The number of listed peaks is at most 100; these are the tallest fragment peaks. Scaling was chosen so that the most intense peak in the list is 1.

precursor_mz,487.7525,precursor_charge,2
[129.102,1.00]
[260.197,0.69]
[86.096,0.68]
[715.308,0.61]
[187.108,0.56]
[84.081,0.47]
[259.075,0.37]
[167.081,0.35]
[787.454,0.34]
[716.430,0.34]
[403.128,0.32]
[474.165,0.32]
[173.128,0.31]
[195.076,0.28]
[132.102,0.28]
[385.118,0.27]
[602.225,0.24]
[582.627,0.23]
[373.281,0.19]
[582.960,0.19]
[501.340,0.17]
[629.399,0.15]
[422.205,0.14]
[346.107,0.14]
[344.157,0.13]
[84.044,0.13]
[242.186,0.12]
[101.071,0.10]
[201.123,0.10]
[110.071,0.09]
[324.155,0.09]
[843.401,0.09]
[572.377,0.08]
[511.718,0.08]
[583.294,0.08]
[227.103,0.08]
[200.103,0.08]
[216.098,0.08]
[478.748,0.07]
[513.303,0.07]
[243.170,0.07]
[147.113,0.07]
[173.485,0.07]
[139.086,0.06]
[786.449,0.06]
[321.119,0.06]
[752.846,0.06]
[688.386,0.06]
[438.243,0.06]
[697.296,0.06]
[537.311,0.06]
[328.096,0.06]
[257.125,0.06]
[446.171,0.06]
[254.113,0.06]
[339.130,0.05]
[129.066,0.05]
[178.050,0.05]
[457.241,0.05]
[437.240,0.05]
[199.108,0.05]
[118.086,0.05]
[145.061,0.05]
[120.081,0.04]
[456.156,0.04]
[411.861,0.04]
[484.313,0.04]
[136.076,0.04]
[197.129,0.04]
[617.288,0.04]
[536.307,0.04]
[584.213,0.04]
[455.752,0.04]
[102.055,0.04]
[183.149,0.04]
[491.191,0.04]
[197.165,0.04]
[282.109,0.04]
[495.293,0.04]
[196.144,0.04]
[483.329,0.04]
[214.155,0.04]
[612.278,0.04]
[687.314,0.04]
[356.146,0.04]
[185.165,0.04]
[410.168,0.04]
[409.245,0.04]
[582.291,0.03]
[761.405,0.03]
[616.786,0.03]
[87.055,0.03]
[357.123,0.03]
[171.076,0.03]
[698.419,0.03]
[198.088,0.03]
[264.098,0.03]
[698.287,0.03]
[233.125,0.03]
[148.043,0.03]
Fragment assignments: 84.044 (a1); 84.081 (imm K-NH3); 86.096 (imm L/I); 101.071 (imm Q); 129.066 (GA internal); 132.102 (y1); 145.061 (SG internal); 195.076 (b2-CH4SO); 198.088 (SGA-H2O internal); 200.103 (AQ internal); 216.098 (SGA internal); 242.186 (y2-H2O); 243.170 (y2-NH3); 257.125 (GAQ internal); 259.075 (b2); 260.197 (y2); 282.109 (b3-CH4SO); 328.096 (b3-H2O); 339.130 (b4-CH4SO); 344.157 (SGAQ internal); 346.107 (b3); 373.281 (y3); 385.118 (b4-H2O); 403.128 (b4); 410.168 (b5-CH4SO); 422.205 (b8^2+); 446.171 (a5); 455.752 (p-CH4SO^2+); 456.156 (b5-H2O); 474.165 (b5); 478.748 (p-H2O^2+); 483.329 (y4-H2O); 484.313 (y4-NH3); 501.340 (y4); 572.377 (y5); 584.213 (b6-H2O); 602.225 (b6); 629.399 (y6); 687.314 (a7); 697.296 (b7-H2O); 698.287 (b7-NH3); 698.419 (y7-H2O); 715.308 (b7); 716.430 (y7); 843.401 (b8)
Putative peptide: [-17.0265]-QM[+15.9949]SGAQIKI (confidence 0.99)
Modified residues: cyclisation to pyroglutamate on the N-terminus and oxidation on M2
Chemical formula: C41H71N11O14S
Intensity explained: 58%
Observed mass: 973.490 Da
Order not shown by the fragments: Q1-M2

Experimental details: The sample is from Homo sapiens. Sample conditions: run type: fraction series; strain: SK-N-MC expressing HLA-A*02:01; material: cells; health: Ewing sarcoma; treatment: interferon gamma; dose: 100 IU/mL; time: 24 h; extract: HLA class I peptides (bb7.2 immunoprecipitation); fraction: 7. Digestion protocol: none (no protease). Fragment spectra were generated by HCD and measured on Orbitrap Fusion.